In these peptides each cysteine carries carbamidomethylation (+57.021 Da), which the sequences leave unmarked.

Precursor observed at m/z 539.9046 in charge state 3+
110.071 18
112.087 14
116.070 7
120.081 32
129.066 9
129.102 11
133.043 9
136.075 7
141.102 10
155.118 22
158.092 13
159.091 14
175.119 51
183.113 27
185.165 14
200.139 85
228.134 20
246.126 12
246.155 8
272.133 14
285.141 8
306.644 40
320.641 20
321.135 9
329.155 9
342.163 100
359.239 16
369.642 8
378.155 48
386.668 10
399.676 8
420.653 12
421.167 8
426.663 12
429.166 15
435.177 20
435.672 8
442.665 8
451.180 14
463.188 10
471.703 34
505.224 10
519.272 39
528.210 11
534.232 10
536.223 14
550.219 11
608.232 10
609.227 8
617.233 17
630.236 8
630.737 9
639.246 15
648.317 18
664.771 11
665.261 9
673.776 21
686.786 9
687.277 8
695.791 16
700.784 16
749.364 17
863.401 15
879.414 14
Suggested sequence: NLLFNDNTECLAR and a calcium ion in place of two protons (+37.947 Da), position not fixed by the fragments
Probability: 90%
Other candidates: none
Protein match: Lactotransferrin (LTF, P02788) | Position in protein: 659-671 | Taxon: Homo sapiens | Observed mass: 1616.692 Da
Peaks accounted for:
110.071 18 n/a
112.087 14 immonium R-NH3
116.070 7 n/a
120.081 32 immonium F
129.066 9 n/a
129.102 11 n/a
133.043 9 immonium C(cam)
136.075 7 n/a
141.102 10 n/a
155.118 22 n/a
158.092 13 y_1-NH3
159.091 14 n/a
175.119 51 y_1
183.113 27 n/a
185.165 14 n/a
200.139 85 a_2
228.134 20 b_2
246.126 12 n/a
246.155 8 y_2
272.133 14 n/a
285.141 8 n/a
306.644 40 n/a
320.641 20 n/a
321.135 9 n/a
329.155 9 n/a
342.163 100 n/a
359.239 16 y_3
369.642 8 n/a
378.155 48 n/a
386.668 10 n/a
399.676 8 n/a
420.653 12 n/a
421.167 8 n/a
426.663 12 n/a
429.166 15 n/a
435.177 20 n/a
435.672 8 n/a
442.665 8 n/a
451.180 14 n/a
463.188 10 n/a
471.703 34 n/a
505.224 10 n/a
519.272 39 y_4
528.210 11 n/a
534.232 10 precursor-NH3³⁺
536.223 14 n/a
550.219 11 n/a
608.232 10 n/a
609.227 8 n/a
617.233 17 n/a
630.236 8 y_10-H2O²⁺
630.737 9 y_10-NH3²⁺
639.246 15 y_10²⁺
648.317 18 y_5
664.771 11 n/a
665.261 9 n/a
673.776 21 n/a
686.786 9 y_11-H2O²⁺
687.277 8 y_11-NH3²⁺
695.791 16 y_11²⁺
700.784 16 n/a
749.364 17 y_6
863.401 15 y_7
879.414 14 n/a

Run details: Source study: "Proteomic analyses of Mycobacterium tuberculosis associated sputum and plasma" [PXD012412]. The study covers Mycobacterium tuberculosis and Homo sapiens. Proteolysis was carried out with trypsin. Acquisition details: instrument Q Exactive, fragmentation HCD.